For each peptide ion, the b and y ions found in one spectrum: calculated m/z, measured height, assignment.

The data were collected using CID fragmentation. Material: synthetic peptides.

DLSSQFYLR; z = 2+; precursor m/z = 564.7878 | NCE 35
(175.1190, 0.060)[y1] (229.1183, 0.290)[b2] (288.2030, 0.180)[y2] (316.1503, 0.120)[b3] (363.7003, 0.020)[y5^2] (403.1823, 0.020)[b4] (451.2664, 0.450)[y3] (507.2744, 0.020)[y8^2]
(531.2409, 0.150)[b5] (598.3348, 0.340)[y4] (678.3093, 0.120)[b6] (726.3933, 0.170)[y5] (813.4254, 0.350)[y6] (841.3727, 0.090)[b7] (900.4574, 1.000)[y7] (954.4567, 0.120)[b8]

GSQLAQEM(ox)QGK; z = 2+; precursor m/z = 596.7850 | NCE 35
(204.1343, 0.070)[y2] (273.1194, 0.160)[b3] (332.1928, 0.110)[y3] (368.6683, 0.040)[y6^2] (386.2034, 0.230)[b4] (457.2405, 0.370)[b5] (460.7289, 0.020)[y8^2] (479.2282, 0.280)[y4]
(524.7582, 0.260)[y9^2] (568.2742, 0.090)[y10^2] (585.2991, 0.180)[b6] (608.2708, 0.420)[y5] (714.3417, 0.140)[b7] (736.3294, 0.760)[y6] (807.3665, 1.000)[y7] (861.3771, 0.140)[b8]
(920.4506, 0.350)[y8] (989.4357, 0.180)[b9] (1046.4572, 0.070)[b10]

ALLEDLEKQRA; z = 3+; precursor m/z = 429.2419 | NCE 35
(185.1284, 0.070)[b2] (494.7565, 0.060)[y8^2] (551.2986, 1.000)[y9^2] (607.8406, 0.030)[y10^2]